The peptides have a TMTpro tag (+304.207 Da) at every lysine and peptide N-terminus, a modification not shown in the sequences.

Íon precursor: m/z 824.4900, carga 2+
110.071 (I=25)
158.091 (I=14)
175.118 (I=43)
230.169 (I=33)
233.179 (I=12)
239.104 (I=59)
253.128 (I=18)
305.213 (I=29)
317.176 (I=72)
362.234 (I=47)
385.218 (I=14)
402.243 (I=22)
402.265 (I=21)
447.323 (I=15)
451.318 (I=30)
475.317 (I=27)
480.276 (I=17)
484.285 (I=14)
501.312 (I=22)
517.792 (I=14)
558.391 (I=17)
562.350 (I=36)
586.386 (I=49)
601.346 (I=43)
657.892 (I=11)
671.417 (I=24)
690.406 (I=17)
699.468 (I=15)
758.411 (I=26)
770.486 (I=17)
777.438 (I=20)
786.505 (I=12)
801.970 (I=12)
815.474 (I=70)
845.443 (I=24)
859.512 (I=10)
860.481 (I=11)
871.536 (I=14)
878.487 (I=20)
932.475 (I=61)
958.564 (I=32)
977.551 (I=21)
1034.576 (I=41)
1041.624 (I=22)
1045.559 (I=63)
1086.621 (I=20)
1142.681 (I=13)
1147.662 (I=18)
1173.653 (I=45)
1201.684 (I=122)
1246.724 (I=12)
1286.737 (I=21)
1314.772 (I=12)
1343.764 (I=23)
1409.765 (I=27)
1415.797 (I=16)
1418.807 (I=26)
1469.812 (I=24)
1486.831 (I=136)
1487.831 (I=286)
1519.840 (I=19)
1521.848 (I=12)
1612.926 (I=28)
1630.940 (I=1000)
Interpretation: GLSQSTVGIVGLGR
Estimated confidence: high, 99%
Modified residues: only the fixed ones
Calculated monoisotopic mass: 1646.9640 Da
Matched intensity: 22%
Bond coverage: 11 of 13
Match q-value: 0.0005
Source protein: Glyoxylate reductase/hydroxypyruvate reductase (Grhpr, Q91Z53)
Protein positions: 150-163
Organism: Mus musculus
Peak annotations: 175.118 is y1; 402.243 is y4; 501.312 is y5; 671.417 is y7; 770.486 is y8; 871.536 is y9; 958.564 is y10; 1086.621 is y11; 1173.653 is y12; 1286.737 is y13; 362.234 is b1; 475.317 is b2; 562.350 is b3; 690.406 is b4; 777.438 is b5; 878.487 is b6; 977.551 is b7; 1034.576 is b8; 1147.662 is b9; 1246.724 is b10; 158.091 is y1-NH3; 385.218 is y4-NH3; 484.285 is y5-NH3; 860.481 is b6-H2O; 447.323 is a2; 815.474 is precursor-H2O++; 305.213 is intact tag

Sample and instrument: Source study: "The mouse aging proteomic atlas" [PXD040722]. Biological source: Mus musculus. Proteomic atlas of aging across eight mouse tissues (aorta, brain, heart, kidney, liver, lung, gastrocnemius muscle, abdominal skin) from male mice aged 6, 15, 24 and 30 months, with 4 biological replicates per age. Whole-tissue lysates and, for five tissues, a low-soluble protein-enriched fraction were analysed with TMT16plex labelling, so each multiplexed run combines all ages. Experimental condition: strain: C57BL/6J; genotype: wild type; mixed in run: ages 6, 15, 24 and 30 months. Proteins were digested with trypsin. Spectra from Orbitrap Fusion Lumos.